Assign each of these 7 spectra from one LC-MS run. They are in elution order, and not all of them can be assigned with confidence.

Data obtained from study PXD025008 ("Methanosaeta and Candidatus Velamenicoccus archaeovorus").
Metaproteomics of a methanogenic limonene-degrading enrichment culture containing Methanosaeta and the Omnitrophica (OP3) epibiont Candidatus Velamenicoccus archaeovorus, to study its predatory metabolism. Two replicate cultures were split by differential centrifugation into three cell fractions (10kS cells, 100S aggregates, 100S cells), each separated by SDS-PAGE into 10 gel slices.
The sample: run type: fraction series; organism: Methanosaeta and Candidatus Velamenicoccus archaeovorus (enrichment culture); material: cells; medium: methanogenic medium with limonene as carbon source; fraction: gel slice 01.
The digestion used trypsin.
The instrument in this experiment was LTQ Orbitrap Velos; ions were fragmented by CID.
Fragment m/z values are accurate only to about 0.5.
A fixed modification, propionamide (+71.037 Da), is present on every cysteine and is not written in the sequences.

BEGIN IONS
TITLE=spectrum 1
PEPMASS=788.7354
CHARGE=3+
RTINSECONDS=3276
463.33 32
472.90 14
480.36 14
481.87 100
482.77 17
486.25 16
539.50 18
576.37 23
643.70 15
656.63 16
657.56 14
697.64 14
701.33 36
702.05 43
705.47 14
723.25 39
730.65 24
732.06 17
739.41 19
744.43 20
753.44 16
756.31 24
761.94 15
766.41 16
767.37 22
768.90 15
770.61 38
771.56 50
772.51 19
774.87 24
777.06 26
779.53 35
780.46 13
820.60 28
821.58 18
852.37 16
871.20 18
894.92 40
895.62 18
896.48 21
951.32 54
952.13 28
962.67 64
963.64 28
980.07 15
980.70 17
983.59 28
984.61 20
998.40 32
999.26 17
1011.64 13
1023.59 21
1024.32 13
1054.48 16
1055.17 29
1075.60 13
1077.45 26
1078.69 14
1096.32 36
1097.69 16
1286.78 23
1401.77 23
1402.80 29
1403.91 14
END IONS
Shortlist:
- GVVIEDPKSTFIDPAAM[Oxidation]IGSGSR via the M+1 peak 0.90
Assignments: 463.33: y5; 480.36: b5-18; 481.87: y10^2; 539.50: y11^2; 576.37: y6; 701.33: b13^2; 705.47: y7-18; 723.25: y7; 894.92: b17^2; 951.32: b18^2; 962.67: y10; 963.64: y10 iso1; 998.40: y19^2; 1054.48: y20^2; 1077.45: y11; 1286.78: b12; 1401.77: b13

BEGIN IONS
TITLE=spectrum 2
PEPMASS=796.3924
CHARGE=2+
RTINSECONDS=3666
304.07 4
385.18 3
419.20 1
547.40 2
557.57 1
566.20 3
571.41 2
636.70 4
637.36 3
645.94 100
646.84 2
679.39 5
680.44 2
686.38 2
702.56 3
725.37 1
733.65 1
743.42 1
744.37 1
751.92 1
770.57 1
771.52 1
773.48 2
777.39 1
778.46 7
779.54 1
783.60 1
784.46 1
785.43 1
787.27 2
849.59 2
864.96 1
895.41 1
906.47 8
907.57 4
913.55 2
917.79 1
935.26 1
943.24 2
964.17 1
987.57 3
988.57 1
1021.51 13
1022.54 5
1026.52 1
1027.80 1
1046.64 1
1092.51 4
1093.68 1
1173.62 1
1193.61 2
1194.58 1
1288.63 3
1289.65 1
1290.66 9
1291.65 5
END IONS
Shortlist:
- MGIPTAN[Deamidated]GAVLFDER 0.99
Assignments: 304.07: y2; 566.20: y4; 571.41: b6; 645.94: y12^2; 679.39: y5; 680.44: y5 iso1; 702.56: y13^2; 778.46: y6; 779.54: y6 iso1; 849.59: y7; 906.47: y8; 907.57: y8 iso1; 1021.51: y9; 1022.54: y9 iso1; 1092.51: y10; 1093.68: y10 iso1; 1288.63: b13; 1289.65: b13 iso1; 1290.66: y12; 1291.65: y12 iso1

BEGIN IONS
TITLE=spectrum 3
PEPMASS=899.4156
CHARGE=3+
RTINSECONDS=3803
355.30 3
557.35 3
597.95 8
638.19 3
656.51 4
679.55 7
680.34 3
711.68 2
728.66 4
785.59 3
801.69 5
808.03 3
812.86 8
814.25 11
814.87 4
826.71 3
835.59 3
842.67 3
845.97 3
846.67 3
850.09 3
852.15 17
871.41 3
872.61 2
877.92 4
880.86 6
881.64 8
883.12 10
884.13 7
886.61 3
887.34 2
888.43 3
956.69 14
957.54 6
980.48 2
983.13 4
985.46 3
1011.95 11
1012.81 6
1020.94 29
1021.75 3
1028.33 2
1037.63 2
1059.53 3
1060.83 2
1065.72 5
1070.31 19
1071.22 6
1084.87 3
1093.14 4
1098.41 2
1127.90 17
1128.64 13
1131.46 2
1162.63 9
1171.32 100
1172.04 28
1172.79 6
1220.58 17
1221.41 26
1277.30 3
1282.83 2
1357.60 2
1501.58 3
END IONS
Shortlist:
- AALVSDVQFYEDYPYHYASDVSR via the M+1 peak 0.98
Assignments: 355.30: b4; 557.35: b6; 597.95: y10^2; 656.51: b7; 679.55: y11^2; 814.25: y20^3; 852.15: y21^3; 881.64: b15^2; 883.12: y14^2; 956.69: y15^2; 1020.94: y16^2; 1070.31: y17^2; 1127.90: y18^2; 1171.32: y19^2; 1220.58: y20^2; 1277.30: y21^2; 1357.60: y11; 1501.58: b13

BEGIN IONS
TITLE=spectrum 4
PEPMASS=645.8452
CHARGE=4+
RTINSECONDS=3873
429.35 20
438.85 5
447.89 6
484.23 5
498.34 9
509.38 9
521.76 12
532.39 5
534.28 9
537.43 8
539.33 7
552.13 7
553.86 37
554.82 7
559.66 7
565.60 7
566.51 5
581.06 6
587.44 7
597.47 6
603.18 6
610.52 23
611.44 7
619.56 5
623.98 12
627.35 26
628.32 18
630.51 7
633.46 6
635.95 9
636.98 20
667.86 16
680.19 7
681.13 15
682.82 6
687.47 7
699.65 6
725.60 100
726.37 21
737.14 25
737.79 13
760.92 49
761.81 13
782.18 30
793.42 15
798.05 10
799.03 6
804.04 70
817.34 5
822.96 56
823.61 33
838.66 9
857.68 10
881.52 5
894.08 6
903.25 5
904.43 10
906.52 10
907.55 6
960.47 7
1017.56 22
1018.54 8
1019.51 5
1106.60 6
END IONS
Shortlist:
- LGEAYKLELIDDIPDEKVSIYR via the M+1 peak 0.99
Assignments: 509.38: b9^2; 521.76: y13^3; 534.28: b5; 553.86: y9^2; 610.52: y10^2; 667.86: y11^2; 681.13: b12^2; 725.60: y12^2; 737.79: b13^2; 760.92: y19^3; 782.18: y13^2; 804.04: y20^3; 822.96: y21^3; 838.66: y14^2; 904.43: b8; 1017.56: b9; 1018.54: b9 iso1; 1106.60: y9

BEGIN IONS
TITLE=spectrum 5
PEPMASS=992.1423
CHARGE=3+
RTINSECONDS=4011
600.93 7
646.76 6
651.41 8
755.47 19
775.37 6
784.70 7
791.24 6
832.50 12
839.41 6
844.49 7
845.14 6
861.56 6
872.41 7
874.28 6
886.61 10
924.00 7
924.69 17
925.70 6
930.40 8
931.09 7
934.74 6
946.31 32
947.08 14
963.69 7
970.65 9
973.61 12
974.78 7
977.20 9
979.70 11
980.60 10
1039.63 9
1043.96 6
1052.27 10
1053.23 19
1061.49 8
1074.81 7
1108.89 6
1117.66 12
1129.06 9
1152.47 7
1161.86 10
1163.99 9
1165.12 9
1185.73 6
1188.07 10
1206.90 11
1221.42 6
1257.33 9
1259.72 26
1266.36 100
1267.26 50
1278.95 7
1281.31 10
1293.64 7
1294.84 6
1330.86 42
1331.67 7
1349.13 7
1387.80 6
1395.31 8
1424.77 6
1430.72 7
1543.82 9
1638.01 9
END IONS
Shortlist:
- IAQEPISLQTPIGDEGDTHFGDFIEDK via the M+2 peak 0.60
- IAQEPISLQ[Deamidated]TPIGDEGDTHFGDFIEDK via the M+1 peak 0.25
The extra dalton could be deamidation or an isotope peak.
Assignments for the first candidate: 651.41: y5; 755.47: y13^2; 832.50: y15-18^2; 930.40: y25^3; 946.31: y17^2; 970.65: y8; 1117.66: y20^2; 1161.86: b22^2; 1257.33: y23-18^2; 1266.36: y23^2; 1330.86: y24^2

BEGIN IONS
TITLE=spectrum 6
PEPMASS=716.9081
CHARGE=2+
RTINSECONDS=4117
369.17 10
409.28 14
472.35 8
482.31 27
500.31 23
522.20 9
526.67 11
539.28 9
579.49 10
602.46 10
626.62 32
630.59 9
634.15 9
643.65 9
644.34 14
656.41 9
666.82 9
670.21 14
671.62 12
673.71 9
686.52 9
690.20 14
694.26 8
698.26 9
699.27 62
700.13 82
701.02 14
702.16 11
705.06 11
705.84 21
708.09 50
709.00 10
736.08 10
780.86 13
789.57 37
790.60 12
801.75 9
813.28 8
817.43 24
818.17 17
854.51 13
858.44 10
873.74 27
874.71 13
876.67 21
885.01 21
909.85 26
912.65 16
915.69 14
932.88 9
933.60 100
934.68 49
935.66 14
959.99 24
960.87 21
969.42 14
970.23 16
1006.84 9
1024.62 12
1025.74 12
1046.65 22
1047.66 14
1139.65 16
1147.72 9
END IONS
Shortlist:
- N[Deamidated]GLTLGSPIGLYVK 0.98
Assignments: 369.17: b4-18; 409.28: y3; 472.35: a5; 482.31: b5-18; 500.31: b5; 539.28: b6-18; 579.49: y5; 644.34: b7; 708.09: precursor-18^2; 789.57: y7; 790.60: y7 iso1; 854.51: b9; 876.67: y8; 933.60: y9; 934.68: y9 iso1; 1024.62: b11; 1046.65: y10; 1047.66: y10 iso1; 1147.72: y11

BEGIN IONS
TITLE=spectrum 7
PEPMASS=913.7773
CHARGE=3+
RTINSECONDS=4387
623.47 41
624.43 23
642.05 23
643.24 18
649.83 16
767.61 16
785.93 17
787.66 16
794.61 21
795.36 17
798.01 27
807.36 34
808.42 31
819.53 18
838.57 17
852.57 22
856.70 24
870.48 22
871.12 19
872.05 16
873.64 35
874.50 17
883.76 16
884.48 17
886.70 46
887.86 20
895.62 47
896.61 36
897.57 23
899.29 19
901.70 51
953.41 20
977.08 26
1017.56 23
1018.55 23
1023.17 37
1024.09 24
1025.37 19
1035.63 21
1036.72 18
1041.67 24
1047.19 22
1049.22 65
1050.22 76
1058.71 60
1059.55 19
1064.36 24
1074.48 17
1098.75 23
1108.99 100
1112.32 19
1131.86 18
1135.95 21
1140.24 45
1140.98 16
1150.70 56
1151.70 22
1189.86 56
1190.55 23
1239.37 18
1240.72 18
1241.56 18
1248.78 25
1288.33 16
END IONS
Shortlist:
- NWNQVGSSNSNATDIDLDLAYVTLK via the M+1 peak 0.30
- N[Deamidated]WNQVGSSNSNATDIDLDLAYVTLK 0.20
- NWN[Deamidated]QVGSSNSNATDIDLDLAYVTLK 0.20
- NWNQVGSSNSN[Deamidated]ATDIDLDLAYVTLK 0.05
Assignments for the first candidate: 623.47: y5; 807.36: y7; 852.57: b16^2; 977.08: y18^2; 1023.17: b19^2; 1035.63: y9; 1049.22: y20^2; 1058.71: b20^2; 1074.48: b10; 1098.75: y21^2; 1140.24: b21^2; 1150.70: y10; 1151.70: y10 iso1; 1189.86: b22^2